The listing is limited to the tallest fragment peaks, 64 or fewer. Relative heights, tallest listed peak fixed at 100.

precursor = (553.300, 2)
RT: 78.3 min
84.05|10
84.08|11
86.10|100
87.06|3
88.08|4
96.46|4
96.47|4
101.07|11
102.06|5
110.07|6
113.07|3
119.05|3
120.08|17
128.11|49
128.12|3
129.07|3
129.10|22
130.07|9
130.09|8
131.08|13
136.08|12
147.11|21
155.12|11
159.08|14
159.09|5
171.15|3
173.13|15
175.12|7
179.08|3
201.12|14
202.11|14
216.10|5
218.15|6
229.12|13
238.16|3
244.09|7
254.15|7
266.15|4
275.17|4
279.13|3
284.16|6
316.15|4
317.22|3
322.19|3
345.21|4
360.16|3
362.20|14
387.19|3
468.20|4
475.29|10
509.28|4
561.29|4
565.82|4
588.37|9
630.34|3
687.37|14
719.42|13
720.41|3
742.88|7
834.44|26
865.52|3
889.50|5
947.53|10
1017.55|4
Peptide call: ASLDMLLSQK (high)
Modified residues: none | Formula: C47H84N12O16S | Calculated monoisotopic mass: 1104.5849 Da | Share of listed intensity explained: 58% | Protein's organism: Pristionchus pacificus | Residues the ladder does not order: A1-S2
Matched peaks:
  84.05 immonium Q-NH3
  84.08 immonium K-NH3
  86.10 immonium L/I
  101.07 immonium Q
  129.10 y(1)-H2O
  130.09 y(1)-NH3
  131.08 a(2)
  147.11 y(1)
  159.08 b(2)
  173.13 SL-CO internal
  201.12 SL internal
  216.10 SQ internal
  229.12 LD internal
  254.15 b(3)-H2O
  275.17 y(2)
  316.15 SLD internal
  360.16 LDM internal
  362.20 y(3)
  387.19 b(4)
  475.29 y(4)
  588.37 y(5)
  719.42 y(6)
  834.44 y(7)
  947.53 y(8)

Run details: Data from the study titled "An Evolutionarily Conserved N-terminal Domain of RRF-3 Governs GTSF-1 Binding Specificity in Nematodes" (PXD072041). The study covers Caenorhabditis briggsae and Pristionchus pacificus. Recorded for this sample: material: whole animals (gravid adults); genotype: wild type; treatment: IgG control (rabbit IgG); time: adult; extract: immunoprecipitation. The proteins had been digested by trypsin. Data were collected with HCD fragmentation on Q Exactive Plus.